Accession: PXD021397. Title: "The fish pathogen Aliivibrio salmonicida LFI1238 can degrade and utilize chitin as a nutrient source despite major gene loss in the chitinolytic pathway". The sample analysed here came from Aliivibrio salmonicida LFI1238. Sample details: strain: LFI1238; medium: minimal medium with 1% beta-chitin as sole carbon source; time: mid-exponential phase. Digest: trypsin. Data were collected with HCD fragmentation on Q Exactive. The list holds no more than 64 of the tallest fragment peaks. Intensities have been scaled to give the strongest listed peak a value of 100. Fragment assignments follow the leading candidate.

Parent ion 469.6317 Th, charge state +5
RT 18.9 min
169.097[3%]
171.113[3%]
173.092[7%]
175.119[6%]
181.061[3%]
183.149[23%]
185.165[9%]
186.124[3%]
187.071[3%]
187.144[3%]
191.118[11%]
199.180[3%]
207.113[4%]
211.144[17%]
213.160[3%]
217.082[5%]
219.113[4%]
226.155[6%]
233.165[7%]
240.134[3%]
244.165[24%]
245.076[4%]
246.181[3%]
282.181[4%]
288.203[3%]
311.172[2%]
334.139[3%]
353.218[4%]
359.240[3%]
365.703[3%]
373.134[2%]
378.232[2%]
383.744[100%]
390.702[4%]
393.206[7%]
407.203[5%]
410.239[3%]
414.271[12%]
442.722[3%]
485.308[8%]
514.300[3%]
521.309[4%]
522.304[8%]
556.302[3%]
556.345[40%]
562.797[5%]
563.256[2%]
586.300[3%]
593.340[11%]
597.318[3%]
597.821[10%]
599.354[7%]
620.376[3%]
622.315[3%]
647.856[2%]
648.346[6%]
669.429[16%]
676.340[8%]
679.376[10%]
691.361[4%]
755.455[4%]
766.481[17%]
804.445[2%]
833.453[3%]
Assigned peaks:
m/z 244.165: y2
m/z 599.354: y6
m/z 833.453: y8
m/z 562.797: y11++
m/z 219.113: b2
m/z 334.139: b3
m/z 226.155: y2-H2O
m/z 622.315: y12-H2O++
m/z 191.118: a2
ID: FADEQLNHQHPGHSFGANLPK (0.90)
Modified residues: none
Bonds covered: 6 of 20
Protein's organism: Aliivibrio salmonicida
Measured neutral mass: 2343.122 Da
Order not fixed by the main ion series: F1-A2, E4-H10, P11-H13, S14-F15, G16-L19, P20-K21